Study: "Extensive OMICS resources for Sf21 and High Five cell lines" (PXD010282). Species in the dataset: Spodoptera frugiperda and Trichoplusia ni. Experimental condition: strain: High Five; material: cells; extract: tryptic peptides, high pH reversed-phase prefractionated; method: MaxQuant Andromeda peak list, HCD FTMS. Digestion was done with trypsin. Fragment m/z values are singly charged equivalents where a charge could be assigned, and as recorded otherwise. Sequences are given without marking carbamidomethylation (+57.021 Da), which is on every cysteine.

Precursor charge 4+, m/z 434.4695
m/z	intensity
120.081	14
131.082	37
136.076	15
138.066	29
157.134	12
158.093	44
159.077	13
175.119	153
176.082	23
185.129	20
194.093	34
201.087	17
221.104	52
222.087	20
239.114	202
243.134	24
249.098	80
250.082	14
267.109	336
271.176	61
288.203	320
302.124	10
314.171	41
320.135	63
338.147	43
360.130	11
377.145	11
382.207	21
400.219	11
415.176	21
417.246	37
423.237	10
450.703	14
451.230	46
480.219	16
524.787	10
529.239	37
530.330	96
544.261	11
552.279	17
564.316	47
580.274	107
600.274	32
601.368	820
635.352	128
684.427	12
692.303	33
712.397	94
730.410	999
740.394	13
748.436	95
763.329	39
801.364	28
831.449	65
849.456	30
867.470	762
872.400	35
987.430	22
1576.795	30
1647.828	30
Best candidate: SAQREDYHLAEFIR, probable
Theoretical neutral mass: 1733.8485 Da
Bonds covered: 8 of 13
Source protein: Arginine-hydroxylase NDUFAF5, mitochondrial (LOC113498678, A0A7E5W249)
Taxon: Trichoplusia ni
Residues the ladder does not order: Q3-D6, Y7-H8, E11-F12
Labelled peaks: 120.081 -> immonium F; 131.082 -> a2; 136.076 -> immonium Y; 157.134 -> internal-LA-CO; 158.093 -> y1-NH3; 159.077 -> b2; 175.119 -> y1; 185.129 -> internal-LA; 201.087 -> internal-AE; 271.176 -> y2-NH3; 288.203 -> y2; 314.171 -> internal-LAE; 451.230 -> internal-HLAE; 524.787 -> y8++; 529.239 -> internal-QRED; 564.316 -> y4; 635.352 -> y5; 748.436 -> y6; 987.430 -> b8; 1576.795 -> y12; 1647.828 -> y13